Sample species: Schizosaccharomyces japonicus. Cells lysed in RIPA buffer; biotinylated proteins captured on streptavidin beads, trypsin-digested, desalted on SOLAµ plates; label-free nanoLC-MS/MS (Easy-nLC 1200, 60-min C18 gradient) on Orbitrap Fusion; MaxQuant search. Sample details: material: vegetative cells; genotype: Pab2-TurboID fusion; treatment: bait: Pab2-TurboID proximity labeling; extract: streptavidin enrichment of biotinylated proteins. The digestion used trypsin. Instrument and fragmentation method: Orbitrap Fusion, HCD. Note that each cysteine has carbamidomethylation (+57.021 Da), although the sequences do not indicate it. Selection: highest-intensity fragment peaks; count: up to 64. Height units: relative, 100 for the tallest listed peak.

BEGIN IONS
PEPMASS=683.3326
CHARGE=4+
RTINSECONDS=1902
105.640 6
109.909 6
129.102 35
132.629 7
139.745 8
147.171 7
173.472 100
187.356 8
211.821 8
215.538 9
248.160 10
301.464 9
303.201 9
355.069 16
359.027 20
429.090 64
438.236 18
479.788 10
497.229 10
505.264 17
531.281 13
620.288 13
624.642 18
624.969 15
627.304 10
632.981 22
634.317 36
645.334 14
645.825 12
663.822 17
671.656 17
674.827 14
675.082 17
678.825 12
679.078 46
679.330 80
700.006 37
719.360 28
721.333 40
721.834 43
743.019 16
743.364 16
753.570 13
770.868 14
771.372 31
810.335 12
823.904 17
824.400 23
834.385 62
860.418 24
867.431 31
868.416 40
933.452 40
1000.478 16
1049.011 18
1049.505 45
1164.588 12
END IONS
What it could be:
* KDQYVPEHSELDVEKVDVDQETK, 0.99
Share of listed intensity explained: 51% | Bonds covered: 15 of 22 | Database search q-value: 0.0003 | From protein: 40S ribosomal protein S17 (rps17a, B6K640) | Protein positions: 81-103 | Precursor neutral mass: 2729.301 Da
Fragment ions: y2 248.160, y4 505.264, y5 620.288, y6 719.360, y7 834.385, y8 933.452, y9++ 531.281, y11++ 645.334, y14++ 823.904, y15++ 867.431, y17++ 1000.478, y18++ 1049.011, b5 634.317, b7 860.418, b11++ 663.822, b12++ 721.333, b13++ 770.868, b16+++ 632.981, y1-H2O 129.102, prec-H2O++++ 678.825, prec-NH3++++ 679.078, prec-NH3++++ isotope 679.330, b12++ isotope 721.834, y14++ isotope 824.400